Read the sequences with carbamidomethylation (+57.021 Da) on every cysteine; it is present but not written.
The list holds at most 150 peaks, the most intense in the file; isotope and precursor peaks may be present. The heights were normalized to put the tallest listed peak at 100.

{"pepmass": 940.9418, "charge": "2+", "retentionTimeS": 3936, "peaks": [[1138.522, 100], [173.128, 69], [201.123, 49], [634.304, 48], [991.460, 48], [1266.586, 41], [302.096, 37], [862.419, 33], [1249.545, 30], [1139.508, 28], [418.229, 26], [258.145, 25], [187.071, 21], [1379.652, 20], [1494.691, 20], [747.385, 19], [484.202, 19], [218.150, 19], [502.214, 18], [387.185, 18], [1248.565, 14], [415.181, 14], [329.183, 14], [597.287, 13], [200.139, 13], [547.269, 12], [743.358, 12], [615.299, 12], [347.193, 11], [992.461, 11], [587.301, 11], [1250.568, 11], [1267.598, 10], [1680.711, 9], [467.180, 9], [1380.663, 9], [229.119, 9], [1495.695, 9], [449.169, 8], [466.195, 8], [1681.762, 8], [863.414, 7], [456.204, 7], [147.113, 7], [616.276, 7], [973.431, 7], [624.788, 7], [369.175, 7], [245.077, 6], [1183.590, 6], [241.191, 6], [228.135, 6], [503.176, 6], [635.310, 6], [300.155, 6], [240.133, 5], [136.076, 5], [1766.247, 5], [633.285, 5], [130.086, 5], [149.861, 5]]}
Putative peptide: SLGEDLQFEDISEAEAK
Probability correct: 99%
Mods: none
Molecular formula: C80H125N19O33
Calculated mass: 1879.8687 Da
Error: +0.2 ppm
Cleavages seen: 15 of 16
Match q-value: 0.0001
Protein: NmrA-like domain-containing protein (ASPBRDRAFT_208055, A0A1L9UF33)
Matched peaks:
ion	m/z
y(1)-NH3	130.086
y(1)	147.113
a(2)	173.128
internal-GE	187.071
y(2)-H2O	200.139
b(2)	201.123
y(2)	218.150
internal-DL	229.119
b(3)-H2O	240.133
internal-ED	245.077
b(3)	258.145
internal-LGE	300.155
internal-GED	302.096
y(3)-H2O	329.183
y(3)	347.193
b(4)-H2O	369.175
b(4)	387.185
internal-LGED	415.181
y(4)	418.229
b(5)-H2O	484.202
b(5)	502.214
y(5)	547.269
a(6)	587.301
b(6)-H2O	597.287
b(6)	615.299
y(11)-H2O(2+)	624.788
y(6)	634.304
y(6) 13C	635.310
b(7)	743.358
y(7)	747.385
y(8)	862.419
y(8) 13C	863.414
y(9)	991.460
y(9) 13C	992.461
y(10)	1138.522
y(11)-H2O	1248.565
y(11)-NH3	1249.545
y(11)	1266.586
y(11) 13C	1267.598
y(12)	1379.652
y(12) 13C	1380.663
y(13)	1494.691
y(13) 13C	1495.695

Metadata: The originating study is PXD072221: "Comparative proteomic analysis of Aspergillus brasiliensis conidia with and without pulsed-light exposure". The sample was prepared from Aspergillus brasiliensis CBS 101740. Shotgun proteomics compared Aspergillus brasiliensis conidia exposed to a high-fluence pulsed-light treatment (xenon lamp) with untreated conidia, to assess molecular alterations such as oxidative damage. Four biological replicates per condition, label-free. Cleaved with trypsin. Spectrometer: Q Exactive HF.